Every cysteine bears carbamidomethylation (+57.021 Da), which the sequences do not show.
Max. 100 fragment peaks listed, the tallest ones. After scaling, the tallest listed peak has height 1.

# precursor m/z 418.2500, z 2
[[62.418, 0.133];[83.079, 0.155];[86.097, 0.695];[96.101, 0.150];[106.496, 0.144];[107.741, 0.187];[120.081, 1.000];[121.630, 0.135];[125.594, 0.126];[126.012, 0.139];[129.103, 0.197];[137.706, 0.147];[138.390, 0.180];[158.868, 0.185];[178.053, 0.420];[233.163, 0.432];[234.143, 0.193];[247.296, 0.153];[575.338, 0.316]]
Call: FLLDLSK (confidence 80%)
Neutral mass: 834.485 Da
Fragment matches: 86.097 [imm(L/I)], 120.081 [imm(F)], 129.103 [y1-H2O], 233.163 [a2], 234.143 [y2], 575.338 [y5]

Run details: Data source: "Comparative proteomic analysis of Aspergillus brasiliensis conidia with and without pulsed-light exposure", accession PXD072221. The sample derives from Aspergillus brasiliensis CBS 101740. The protein sample was treated with trypsin for digestion. What were the spectra measured on? Q Exactive HF.